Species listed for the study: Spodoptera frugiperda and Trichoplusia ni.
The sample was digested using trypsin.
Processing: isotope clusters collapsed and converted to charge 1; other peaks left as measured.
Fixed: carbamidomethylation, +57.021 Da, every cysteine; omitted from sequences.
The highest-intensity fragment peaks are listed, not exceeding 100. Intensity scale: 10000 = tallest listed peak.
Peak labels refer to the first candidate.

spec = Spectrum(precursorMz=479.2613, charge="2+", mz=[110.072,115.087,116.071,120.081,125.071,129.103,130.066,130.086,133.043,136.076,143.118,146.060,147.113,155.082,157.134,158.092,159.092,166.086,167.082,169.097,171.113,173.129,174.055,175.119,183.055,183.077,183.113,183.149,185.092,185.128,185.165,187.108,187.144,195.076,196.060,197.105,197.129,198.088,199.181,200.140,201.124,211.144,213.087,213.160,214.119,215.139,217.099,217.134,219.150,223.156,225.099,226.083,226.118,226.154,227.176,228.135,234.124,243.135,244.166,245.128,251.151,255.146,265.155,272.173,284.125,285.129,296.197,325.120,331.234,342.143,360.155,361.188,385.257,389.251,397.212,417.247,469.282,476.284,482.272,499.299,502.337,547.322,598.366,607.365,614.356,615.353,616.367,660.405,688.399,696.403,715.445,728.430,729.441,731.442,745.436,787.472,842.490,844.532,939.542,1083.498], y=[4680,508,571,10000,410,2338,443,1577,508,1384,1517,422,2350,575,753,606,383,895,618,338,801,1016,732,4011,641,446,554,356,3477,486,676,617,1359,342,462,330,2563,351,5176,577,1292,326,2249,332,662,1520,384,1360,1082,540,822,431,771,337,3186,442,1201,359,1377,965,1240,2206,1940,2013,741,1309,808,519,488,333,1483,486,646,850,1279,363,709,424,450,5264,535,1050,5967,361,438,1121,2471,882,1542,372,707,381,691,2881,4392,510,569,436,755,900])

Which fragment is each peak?
y1 = 175.119, y2 = 272.173, y3 = 385.257, y4 = 499.299, y5 = 598.366, y6 = 745.436, y7 = 842.490, b2 = 213.087, b3 = 360.155, y1-NH3 = 158.092, y2-NH3 = 255.146, y4-NH3 = 482.272, b2-H2O = 195.076, b3-H2O = 342.143, a2 = 185.092, internal-FVN = 361.188, imm(F) = 120.081

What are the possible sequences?
* DPFVNLPR, 0.99